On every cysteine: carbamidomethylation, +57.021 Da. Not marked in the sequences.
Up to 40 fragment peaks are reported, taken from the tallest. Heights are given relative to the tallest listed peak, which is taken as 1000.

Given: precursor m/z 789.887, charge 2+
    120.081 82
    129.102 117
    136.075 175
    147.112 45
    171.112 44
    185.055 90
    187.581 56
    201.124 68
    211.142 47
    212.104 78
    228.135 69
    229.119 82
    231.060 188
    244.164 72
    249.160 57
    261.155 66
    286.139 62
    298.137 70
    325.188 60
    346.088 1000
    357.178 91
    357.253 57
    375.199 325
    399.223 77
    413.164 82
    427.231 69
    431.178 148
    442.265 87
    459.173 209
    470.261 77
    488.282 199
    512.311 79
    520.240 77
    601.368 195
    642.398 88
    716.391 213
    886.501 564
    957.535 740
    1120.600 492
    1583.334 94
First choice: N[Deamidated]DDLYAGIDLINNK [confident, 98%]
Modifications: deamidation on N1; Calculated mass: 1577.7573 Da; Cleavages seen: 11 of 13; Protein match: Ribosome hibernation promotion factor (hpf, Q99VM3); Protein's organism: Staphylococcus aureus; Observed mass: 1577.759 Da; Order taken from the database: N1-D2, G7-I8
Fragment annotation:
ion	m/z
y1	147.112
y2	261.155
y3	375.199
y4	488.282
y5	601.368
y6	716.391
y8	886.501
y9	957.535
y10	1120.600
b2	231.060
b3	346.088
b4	459.173
y1-H2O	129.102
y9-H2O++	470.261
a4	431.178
int GI	171.112
int DL-CO	201.124
int IN	228.135
int DL	229.119
int GID	286.139
int AGID	357.178
int GIDL	399.223
imm Y	136.075

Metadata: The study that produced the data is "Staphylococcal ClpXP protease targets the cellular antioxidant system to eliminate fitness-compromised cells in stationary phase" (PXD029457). The biological source of the sample is Staphylococcus aureus. 100 µg protein reduced (DTT), alkylated (iodoacetamide), trypsin digested, C18 cleaned; 500 ng on 50 cm PepMap C18 nanoLC, 155 min gradient; Orbitrap Fusion Lumos DDA, HCD, MS1 120k, MS2 30k. Protease used: trypsin. The mass spectrometer used for acquisition was Orbitrap Fusion Lumos.